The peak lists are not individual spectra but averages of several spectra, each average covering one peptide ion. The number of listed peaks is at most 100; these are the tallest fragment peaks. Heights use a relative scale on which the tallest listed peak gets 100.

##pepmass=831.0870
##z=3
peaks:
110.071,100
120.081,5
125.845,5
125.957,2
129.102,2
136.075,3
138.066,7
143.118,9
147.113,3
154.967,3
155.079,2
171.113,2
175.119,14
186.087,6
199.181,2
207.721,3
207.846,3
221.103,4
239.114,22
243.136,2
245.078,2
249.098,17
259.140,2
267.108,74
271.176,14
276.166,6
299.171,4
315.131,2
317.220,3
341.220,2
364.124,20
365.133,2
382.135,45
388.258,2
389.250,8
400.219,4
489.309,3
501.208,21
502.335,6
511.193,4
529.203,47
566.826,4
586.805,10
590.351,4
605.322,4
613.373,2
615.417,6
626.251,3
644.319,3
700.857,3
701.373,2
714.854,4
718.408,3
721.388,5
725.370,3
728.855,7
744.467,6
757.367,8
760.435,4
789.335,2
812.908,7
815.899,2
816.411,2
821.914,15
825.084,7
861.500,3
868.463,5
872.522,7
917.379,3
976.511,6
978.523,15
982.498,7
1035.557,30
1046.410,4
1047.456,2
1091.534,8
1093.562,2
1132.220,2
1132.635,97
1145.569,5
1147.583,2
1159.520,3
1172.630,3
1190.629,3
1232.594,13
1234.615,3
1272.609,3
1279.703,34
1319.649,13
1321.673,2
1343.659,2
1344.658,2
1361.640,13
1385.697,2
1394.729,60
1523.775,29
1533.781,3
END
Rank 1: RIETLFTN(deam)DLDHGPYISETLR
Probability correct: 99%
Formula: C110H171N29O37; Share of listed intensity explained: 27%; Backbone bonds with an ion: 12 of 20; Protein match: DNA-directed RNA polymerase subunit beta (rpoB, P0A8V2); Residues: 332-352; Species: Escherichia coli; Residues whose order the peaks leave open: R1-L5, T7-N8, P14-Y15, S17-E18, T19-L20
Annotation: y(1) 175.119 | y(3) 389.250 | y(5) 605.322 | y(6) 718.408 | y(8) 978.523 | y(9) 1035.557 | y(10)++ 586.805 | y(11)++ 644.319 | y(12)++ 700.857 | b(5) 613.373 | b(6) 760.435 | b(8) 976.511 | b(9) 1091.534 | b(11) 1319.649 | b(12)++ 728.855 | b(13)++ 757.367 | y(2)-NH3 271.176 | precursor-H2O+++ 825.084 | imm. H 110.071 | imm. F 120.081 | imm. Y 136.075

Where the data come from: Source species: Escherichia coli. Fragmentation = HCD.